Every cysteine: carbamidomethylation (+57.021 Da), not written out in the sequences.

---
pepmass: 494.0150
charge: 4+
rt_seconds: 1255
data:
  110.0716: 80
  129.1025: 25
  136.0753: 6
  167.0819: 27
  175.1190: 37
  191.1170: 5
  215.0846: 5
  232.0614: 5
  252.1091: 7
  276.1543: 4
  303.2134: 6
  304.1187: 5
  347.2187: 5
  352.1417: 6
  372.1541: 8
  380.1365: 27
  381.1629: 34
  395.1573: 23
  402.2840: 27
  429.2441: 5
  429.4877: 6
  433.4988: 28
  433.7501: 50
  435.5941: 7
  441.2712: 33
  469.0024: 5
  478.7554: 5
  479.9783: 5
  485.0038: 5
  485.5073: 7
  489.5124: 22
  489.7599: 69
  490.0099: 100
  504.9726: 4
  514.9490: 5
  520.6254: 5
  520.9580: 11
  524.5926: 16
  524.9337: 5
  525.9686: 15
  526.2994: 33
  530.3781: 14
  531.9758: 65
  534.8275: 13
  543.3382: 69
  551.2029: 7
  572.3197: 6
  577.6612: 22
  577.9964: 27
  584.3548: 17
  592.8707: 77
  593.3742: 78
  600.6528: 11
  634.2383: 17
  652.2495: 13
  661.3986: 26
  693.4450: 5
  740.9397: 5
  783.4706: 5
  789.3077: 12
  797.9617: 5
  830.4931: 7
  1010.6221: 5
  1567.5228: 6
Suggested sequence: [Gln->pyro-Glu]-QMHNGTHVVRHYKVKR
Match probability: 99%
Modifications: cyclisation to pyroglutamate on the N-terminus
Molecular formula: C86H137N31O21S
Theoretical neutral mass: 1972.0326 Da
Explained intensity: 78%
Bonds covered: 12 of 15
Measured neutral mass: 1972.031 Da
Order not shown by the fragments: Q1-M2, N4-G5, V9-R10
Fragment ions:
* 110.07 = imm(H)
* 136.08 = imm(Y)
* 175.12 = y1
* 215.08 = a2
* 252.11 = internal HN
* 303.21 = y2
* 347.22 = y5++
* 352.14 = a3
* 380.14 = b3
* 395.16 = b7++
* 402.28 = y3
* 433.50 = y14++++
* 433.75 = y14++++ iso1
* 441.27 = y10+++
* 489.51 = parent-H2O++++
* 489.76 = parent-NH3++++
* 490.01 = parent-NH3++++ iso1
* 524.59 = b13+++
* 530.38 = y4
* 531.98 = y13+++
* 534.83 = y8-NH3++
* 543.34 = y8++
* 551.20 = b5
* 577.66 = y14+++
* 578.00 = y14+++ iso1
* 584.35 = y9-NH3++
* 592.87 = y9++
* 593.37 = y9++ iso1
* 634.24 = b6-H2O
* 652.25 = b6
* 661.40 = y10++
* 693.45 = y5
* 789.31 = b7
* 830.49 = y6

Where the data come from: The sample under study is from Homo sapiens. Digestion of the proteins employed trypsin. The fragments were produced by HCD.